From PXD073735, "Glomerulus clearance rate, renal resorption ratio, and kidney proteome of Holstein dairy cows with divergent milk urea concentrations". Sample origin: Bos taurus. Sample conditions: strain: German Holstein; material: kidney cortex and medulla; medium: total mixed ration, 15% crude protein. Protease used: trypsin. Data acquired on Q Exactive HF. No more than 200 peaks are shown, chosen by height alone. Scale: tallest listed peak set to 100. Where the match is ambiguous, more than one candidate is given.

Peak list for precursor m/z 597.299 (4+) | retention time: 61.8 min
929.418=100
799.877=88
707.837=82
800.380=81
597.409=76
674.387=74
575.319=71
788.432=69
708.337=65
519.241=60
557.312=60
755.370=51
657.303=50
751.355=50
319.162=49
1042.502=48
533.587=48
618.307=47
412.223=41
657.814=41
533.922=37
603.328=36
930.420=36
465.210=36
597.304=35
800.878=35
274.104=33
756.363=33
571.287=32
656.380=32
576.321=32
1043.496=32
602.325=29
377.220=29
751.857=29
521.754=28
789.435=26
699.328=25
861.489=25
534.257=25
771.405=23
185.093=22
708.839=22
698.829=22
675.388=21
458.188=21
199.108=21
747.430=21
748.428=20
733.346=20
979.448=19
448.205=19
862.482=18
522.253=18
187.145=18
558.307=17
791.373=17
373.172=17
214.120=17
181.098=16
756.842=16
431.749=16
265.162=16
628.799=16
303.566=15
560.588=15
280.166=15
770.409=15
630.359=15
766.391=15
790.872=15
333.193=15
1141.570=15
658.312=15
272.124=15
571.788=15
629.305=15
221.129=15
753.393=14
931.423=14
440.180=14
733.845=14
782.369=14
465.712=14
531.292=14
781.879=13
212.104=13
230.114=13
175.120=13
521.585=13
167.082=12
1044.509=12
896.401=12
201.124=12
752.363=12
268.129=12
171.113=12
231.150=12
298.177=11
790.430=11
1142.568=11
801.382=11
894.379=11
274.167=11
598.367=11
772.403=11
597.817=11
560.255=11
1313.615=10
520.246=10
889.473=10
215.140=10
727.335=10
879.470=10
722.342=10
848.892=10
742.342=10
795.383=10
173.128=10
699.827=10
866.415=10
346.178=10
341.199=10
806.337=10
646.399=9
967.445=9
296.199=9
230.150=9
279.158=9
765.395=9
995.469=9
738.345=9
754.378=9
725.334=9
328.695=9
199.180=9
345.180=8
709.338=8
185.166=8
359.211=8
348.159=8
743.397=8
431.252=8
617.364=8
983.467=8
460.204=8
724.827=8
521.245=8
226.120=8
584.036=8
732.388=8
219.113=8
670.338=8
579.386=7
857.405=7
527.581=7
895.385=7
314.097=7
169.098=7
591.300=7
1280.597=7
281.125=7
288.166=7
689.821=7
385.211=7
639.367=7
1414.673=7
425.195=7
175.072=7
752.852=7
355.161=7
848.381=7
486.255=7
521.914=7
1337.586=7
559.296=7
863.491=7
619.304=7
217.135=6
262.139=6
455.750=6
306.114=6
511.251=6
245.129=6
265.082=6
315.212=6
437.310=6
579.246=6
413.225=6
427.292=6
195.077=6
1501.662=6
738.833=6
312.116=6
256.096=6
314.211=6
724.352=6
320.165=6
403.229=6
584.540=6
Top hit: KTFPTVNPSTGDVIC(+71.04)HVAEGDK
ID confidence: 0.99
Modifications: propionamide on C15
Calculated mass: 2385.1635 Da
Share of listed intensity explained: 61%
Bond coverage: 18 of 21
Taxon: Bos taurus
Labelled peaks: 167.082 (int. PS-H2O); 171.113 (int. VA); 181.098 (int. PT-H2O); 185.093 (int. PS); 199.108 (int. PT); 212.104 (int. NP); 214.120 (int. VN); 217.135 (int. FP-CO); 230.150 (b2+); 245.129 (int. FP); 262.139 (y2+); 272.124 (int. GDV); 274.104 (int. TGD); 279.158 (b5-H2O++); 280.166 (int. PTV-H2O); 288.166 (b5++); 298.177 (int. PTV); 319.162 (y3+); 320.165 (y3+ 13C); 328.695 (b6-H2O++); 346.178 (int. TFP); 359.211 (b3-H2O+); 373.172 (int. TGDV); 377.220 (b3+); 385.211 (int. GDVI); 412.223 (int. PTVN); 413.225 (int. PTVN 13C); 425.195 (int. IC(+71.04)H); 448.205 (y4+); 458.188 (int. PSTGD); 465.210 (y8++); 465.712 (y8++ 13C); 519.241 (y5+); 520.246 (y5+ 13C); 521.754 (y9++); 522.253 (y9++ 13C); 533.587 (y15+++); 533.922 (y15+++ 13C); 534.257 (y15+++ 13C2); 557.312 (b5-H2O+); 571.287 (y10++); 571.788 (y10++ 13C); 575.319 (b5+); 576.321 (b5+ 13C); 597.304 (prec++++); 618.307 (y6+); 628.799 (y11++); 629.305 (y11++ 13C); 656.380 (b6-H2O+); 674.387 (b6+); 675.388 (b6+ 13C); 698.829 (y13-H2O++); 699.328 (y13-NH3++); 699.827 (y13-NH3++ 13C); 707.837 (y13++); 708.337 (y13++ 13C); 708.839 (y13++ 13C2); 709.338 (y13++ 13C3); 738.345 (y7-NH3+); 742.342 (y14-H2O++); 751.355 (y14++); 751.857 (y14++ 13C); 752.363 (y14++ 13C2); 755.370 (y7+); 771.405 (b7-NH3+); 772.403 (b7-NH3+ 13C); 788.432 (b7+); 789.435 (b7+ 13C); 790.872 (y15-H2O++); 791.373 (y15-NH3++); 799.877 (y15++); 800.380 (y15++ 13C); 800.878 (y15++ 13C2); 801.382 (y15++ 13C3); 848.381 (y16-NH3++); 929.418 (y8+); 930.420 (y8+ 13C); 931.423 (y8+ 13C2); 1042.502 (y9+); 1141.570 (y10+); 1142.568 (y10+ 13C); 1313.615 (y12+); 1414.673 (y13+)
Apparently also in the isolation window: LSILYPATTGR, 2+, precursor 596.34. Ions: 175.120 (y1+); 201.124 (b2+); 314.211 (b3+); 427.292 (b4+); 602.325 (y6+); 765.395 (y7+)